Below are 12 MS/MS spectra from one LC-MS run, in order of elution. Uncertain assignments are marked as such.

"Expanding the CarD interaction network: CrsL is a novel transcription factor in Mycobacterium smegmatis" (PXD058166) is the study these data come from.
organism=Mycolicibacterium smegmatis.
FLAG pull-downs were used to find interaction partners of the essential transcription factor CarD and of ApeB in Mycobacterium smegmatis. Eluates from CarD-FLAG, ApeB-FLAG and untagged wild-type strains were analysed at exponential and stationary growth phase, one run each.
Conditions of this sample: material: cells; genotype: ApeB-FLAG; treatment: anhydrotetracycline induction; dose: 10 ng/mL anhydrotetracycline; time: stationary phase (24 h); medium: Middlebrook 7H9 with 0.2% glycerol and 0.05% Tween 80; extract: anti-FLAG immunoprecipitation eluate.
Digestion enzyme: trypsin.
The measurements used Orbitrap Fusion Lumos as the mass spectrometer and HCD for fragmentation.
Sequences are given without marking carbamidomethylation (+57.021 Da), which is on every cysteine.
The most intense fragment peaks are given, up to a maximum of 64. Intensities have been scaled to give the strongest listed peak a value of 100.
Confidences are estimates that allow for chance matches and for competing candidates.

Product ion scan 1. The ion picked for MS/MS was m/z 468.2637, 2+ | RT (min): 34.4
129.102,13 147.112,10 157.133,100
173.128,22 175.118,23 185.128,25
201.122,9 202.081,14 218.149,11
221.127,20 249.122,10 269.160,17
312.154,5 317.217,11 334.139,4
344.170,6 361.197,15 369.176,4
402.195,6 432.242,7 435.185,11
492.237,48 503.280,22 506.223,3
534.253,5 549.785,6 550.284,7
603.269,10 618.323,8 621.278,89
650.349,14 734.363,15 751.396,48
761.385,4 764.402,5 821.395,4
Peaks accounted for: a2+ = 157.133 | y7+ = 751.396 | b2+ = 185.128 | y5+ = 503.280 | int(TF-CO) = 221.127 | y7-NH3+ = 734.363 | y6+ = 650.349 | y1-H2O+ = 129.102 | int(TFAD) = 435.185 | y2+ = 218.149 | y3+ = 317.217 | y1+ = 147.112 | int(TF) = 249.122 | y2-NH3+ = 201.122 | y4+ = 432.242 | int(FAD) = 334.139
Candidates:
#1 AITFADVAK [99%]
Intensity explained: 52%
Residues whose order the peaks leave open: A1-I2

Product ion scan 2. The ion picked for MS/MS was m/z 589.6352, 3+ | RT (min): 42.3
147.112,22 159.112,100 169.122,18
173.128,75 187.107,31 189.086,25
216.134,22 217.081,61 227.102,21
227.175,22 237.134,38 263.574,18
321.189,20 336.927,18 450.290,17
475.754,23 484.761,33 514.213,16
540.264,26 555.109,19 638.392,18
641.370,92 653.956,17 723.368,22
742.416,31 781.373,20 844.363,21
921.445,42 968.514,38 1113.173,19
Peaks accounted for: y5+ = 641.370 | y8+ = 968.514 | y8++ = 484.761 | y6+ = 742.416 | y8-H2O++ = 475.754 | y5++ = 321.189 | b7-H2O+ = 781.373
Candidates:
#1 QILDDDVPETPLQQR [60%]

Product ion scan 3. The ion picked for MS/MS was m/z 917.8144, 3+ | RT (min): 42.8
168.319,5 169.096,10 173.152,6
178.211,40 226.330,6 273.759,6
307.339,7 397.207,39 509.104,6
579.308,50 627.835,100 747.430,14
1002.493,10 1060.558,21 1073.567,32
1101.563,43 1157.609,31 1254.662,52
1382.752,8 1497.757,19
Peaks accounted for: y12++ = 627.835 | y12+ = 1254.662 | y11++ = 579.308 | b11+ = 1101.563 | int(PAID) = 397.207 | a11+ = 1073.567 | y11+ = 1157.609 | y10+ = 1060.558 | b15+ = 1497.757 | y7+ = 747.430 | b10+ = 1002.493 | int(PA) = 169.096
Candidates:
#1 GYVRPVEGSGVPAIDPPPTDTVSITAR [90%]
Intensity explained: 83%
Residues whose order the peaks leave open: G1-G10, P12-D15, P18-D20, T21-R27

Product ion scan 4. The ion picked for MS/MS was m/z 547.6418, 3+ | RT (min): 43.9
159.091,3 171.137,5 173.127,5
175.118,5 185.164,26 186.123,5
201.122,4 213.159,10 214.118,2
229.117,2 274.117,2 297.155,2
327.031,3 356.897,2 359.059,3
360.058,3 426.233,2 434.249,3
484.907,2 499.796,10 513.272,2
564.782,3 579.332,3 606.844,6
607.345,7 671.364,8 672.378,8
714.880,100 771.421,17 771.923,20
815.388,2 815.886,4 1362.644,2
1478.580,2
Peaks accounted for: y12++ = 714.880 | a2+ = 185.164 | y13++ M+1 = 771.923 | y13++ = 771.421 | y8++ = 499.796 | b2+ = 213.159 | y5+ = 672.378 | y11++ = 671.364 | y10++ M+1 = 607.345 | y10++ = 606.844 | y1+ = 175.118 | int(LS-CO) = 173.127 | int(LS) = 201.122 | imm(W) = 159.091 | int(EV) = 229.117
Candidates:
#1 VLSEVDRVAPTWLR [99%]
Intensity explained: 81%
Residues whose order the peaks leave open: V5-D6, R7-A9, P10-L13

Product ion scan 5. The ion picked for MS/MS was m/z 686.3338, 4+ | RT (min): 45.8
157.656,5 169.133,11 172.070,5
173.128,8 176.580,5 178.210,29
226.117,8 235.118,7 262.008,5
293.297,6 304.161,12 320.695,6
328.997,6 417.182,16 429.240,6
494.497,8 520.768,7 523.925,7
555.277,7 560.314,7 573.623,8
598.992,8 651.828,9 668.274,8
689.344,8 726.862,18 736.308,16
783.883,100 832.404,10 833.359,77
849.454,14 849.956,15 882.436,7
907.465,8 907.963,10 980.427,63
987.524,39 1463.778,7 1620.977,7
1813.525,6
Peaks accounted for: b16++ = 783.883 | y7+ = 833.359 | y8+ = 980.427 | b15++ = 726.862 | y7++ = 417.182 | y6+ = 736.308 | y2+ = 304.161 | b17++ = 832.404 | b14-H2O++ = 689.344 | b17+++ = 555.277 | int(GN) = 172.070
Candidates:
#1 TGSGLHFHLSLTSGGNPVFPSETDER [90%]
Intensity explained: 55%
Residues whose order the peaks leave open: T1-G15, S21-D24, E25-R26

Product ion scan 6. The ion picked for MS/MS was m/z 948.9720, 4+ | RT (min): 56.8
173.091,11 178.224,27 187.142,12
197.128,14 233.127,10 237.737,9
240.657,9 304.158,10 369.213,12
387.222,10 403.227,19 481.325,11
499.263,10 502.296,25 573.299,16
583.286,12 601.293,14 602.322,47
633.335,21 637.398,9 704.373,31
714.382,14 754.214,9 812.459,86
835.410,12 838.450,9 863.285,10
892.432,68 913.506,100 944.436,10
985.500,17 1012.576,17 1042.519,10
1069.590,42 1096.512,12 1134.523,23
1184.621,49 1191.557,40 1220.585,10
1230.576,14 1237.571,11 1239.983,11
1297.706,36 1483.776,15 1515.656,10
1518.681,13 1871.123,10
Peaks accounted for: y8+ = 892.432 | y12+ = 1191.557 | y6+ = 704.373 | y4+ = 502.296 | y11+ = 1134.523 | y5+ = 633.335 | y3+ = 403.227 | b2-H2O+ = 197.128 | b4-H2O+ = 369.213 | y7+ = 835.410 | a2+ = 187.142 | b4+ = 387.222 | y2+ = 304.158
Candidates:
#1 ITATLLNNLQTHDKTFGIETMCVGGGQGMAMVVER [90%]
Intensity explained: 30%
Residues whose order the peaks leave open: I1-T4, L5-V23, G25-Q27, E34-R35

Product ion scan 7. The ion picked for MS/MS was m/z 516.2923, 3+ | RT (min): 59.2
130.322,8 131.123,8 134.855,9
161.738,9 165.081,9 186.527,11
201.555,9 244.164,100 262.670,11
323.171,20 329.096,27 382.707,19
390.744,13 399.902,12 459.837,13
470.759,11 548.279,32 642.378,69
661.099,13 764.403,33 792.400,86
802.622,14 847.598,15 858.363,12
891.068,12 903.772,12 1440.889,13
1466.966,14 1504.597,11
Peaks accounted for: y2+ = 244.164 | b6+ = 792.400 | y6+ = 642.378 | a6+ = 764.403 | b4+ = 548.279 | b5++ = 323.171
Candidates:
#1 YRDLPFIGLLDPK [90%]
Intensity explained: 54%
Residues whose order the peaks leave open: Y1-L4, G8-D11, P12-K13

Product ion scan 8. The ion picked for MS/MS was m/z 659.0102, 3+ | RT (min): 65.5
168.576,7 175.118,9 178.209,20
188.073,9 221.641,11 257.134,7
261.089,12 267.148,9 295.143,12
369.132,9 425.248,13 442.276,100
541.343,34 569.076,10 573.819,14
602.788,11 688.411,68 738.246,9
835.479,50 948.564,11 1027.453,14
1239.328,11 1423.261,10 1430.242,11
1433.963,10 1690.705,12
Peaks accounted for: y4+ = 442.276 | y6+ = 688.411 | y7+ = 835.479 | y5+ = 541.343 | b8+ = 1027.453 | y4-NH3+ = 425.248 | b2+ = 261.089 | int(FF) = 295.143 | y8+ = 948.564 | y4++ = 221.641 | y1+ = 175.118 | int(FF-CO) = 267.148
Candidates:
#1 MEEFKQFSLFFVPVAR [90%]
Intensity explained: 69%
Residues whose order the peaks leave open: M1-E2, E3-S8, P13-A15

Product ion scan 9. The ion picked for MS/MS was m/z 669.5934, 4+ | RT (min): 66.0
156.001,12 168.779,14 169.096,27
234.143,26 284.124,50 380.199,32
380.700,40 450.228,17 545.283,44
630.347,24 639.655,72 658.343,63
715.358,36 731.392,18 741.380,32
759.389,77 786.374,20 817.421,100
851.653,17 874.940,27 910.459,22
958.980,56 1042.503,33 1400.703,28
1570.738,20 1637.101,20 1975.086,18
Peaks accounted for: y14++ = 817.421 | b6+ = 759.389 | y17+++ = 639.655 | b5+ = 658.343 | y17++ = 958.980 | int(PAD) = 284.124 | y14+++ = 545.283 | b9+ = 1042.503 | b6-H2O+ = 741.380 | b6++ = 380.199 | y15++ = 874.940 | int(PA) = 169.096 | y2+ = 234.143 | a5+ = 630.347 | y16++ = 910.459 | a6+ = 731.392
Candidates:
#1 WRPAFTPADPDEFTARLDELLKS [90%]
Intensity explained: 74%
Residues whose order the peaks leave open: W1-F5, P10-L21, K22-S23

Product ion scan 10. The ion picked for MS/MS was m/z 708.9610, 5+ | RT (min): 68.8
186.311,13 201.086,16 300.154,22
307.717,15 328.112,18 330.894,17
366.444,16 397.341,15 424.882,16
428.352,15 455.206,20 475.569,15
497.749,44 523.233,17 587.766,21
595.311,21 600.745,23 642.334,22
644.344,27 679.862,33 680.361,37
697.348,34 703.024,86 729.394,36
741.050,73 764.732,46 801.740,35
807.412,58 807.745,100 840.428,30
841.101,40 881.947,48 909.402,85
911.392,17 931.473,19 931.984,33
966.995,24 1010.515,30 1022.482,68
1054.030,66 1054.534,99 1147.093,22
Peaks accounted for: y22+++ M+1 = 807.745 | y19++ M+1 = 1054.534 | y19+++ = 703.024 | b9+ = 909.402 | b10+ = 1022.482 | y19++ = 1054.030 | y22+++ = 807.412 | y15++ = 881.947 | y12++ = 697.348 | y18++ = 1010.515 | y17++ = 966.995 | int(VEA) = 300.154 | y10-H2O++ = 595.311 | b9++ = 455.206 | y16++ = 931.473
Candidates:
#1 LDGVHSADNIVEAISSAVQQIADRHTDQAPQVR [90%]
Intensity explained: 52%
Residues whose order the peaks leave open: L1-N9, E12-I14, Q19-I21, A22-R33

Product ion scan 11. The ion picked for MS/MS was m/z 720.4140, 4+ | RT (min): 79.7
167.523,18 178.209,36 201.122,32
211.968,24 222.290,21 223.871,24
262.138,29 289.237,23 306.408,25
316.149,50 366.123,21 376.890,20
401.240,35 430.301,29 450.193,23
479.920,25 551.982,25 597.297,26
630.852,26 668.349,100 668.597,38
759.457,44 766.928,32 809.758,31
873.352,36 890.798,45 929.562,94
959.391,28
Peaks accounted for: y9+ = 929.562 | b3+ = 316.149 | y7+ = 759.457 | b2+ = 201.122 | y4+ = 430.301 | int(PNNLAS) = 597.297 | b12-H2O++ = 630.852
Candidates:
#1 VTDLPLSVKPNNLASMLGVGLTEVGLLK [60%]

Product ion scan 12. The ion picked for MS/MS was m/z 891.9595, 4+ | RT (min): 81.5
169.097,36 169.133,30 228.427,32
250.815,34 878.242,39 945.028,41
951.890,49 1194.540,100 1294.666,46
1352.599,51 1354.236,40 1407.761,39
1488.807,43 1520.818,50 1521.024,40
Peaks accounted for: y12+ = 1194.540 | y14+ = 1352.599 | b15+ = 1520.818 | b13+ = 1294.666 | b14+ = 1407.761 | int(AP) = 169.097
Candidates:
#1 WGNLLTLPVADGGLLYVAPVYASPGSSDAASSYPR [60%]